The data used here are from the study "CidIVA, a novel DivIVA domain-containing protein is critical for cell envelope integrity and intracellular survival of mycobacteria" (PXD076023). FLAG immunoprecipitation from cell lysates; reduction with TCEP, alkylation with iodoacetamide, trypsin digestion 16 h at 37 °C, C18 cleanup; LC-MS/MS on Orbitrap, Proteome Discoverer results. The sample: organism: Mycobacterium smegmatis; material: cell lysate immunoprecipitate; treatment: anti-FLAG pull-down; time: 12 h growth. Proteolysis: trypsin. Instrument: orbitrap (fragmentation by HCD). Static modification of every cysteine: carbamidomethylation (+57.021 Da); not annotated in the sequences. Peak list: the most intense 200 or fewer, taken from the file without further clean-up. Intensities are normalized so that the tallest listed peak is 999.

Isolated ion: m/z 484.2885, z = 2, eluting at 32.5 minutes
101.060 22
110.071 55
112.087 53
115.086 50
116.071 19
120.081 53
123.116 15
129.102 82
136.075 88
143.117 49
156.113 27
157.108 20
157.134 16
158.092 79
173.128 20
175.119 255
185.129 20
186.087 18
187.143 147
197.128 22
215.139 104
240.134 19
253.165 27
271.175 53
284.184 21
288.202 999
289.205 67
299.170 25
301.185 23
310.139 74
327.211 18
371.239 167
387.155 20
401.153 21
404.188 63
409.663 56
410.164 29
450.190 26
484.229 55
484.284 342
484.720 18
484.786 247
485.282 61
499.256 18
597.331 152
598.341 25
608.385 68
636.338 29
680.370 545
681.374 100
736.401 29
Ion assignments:
175.119,y1
288.202,y2
597.331,y5
299.170,y5++
215.139,b2
371.239,b3
680.370,b6
157.108,y1-H2O
158.092,y1-NH3
271.175,y2-NH3
736.401,y6-NH3
197.128,b2-H2O
187.143,a2
484.284,precursor++
310.139,int. PPD
112.087,immonium R-NH3
289.205,y2 13C
484.786,precursor++ 13C
681.374,b6 13C
Ranked matches:
* TLRPPDLR: 95%
Molecular formula: C42H74N14O12
Calculated mass: 966.5611 Da
Mass error: +1.4 ppm
Explained intensity: 75%
Cleavages seen: 4 of 7
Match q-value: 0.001
Order not fixed by the main ion series: T1-L2, P4-D6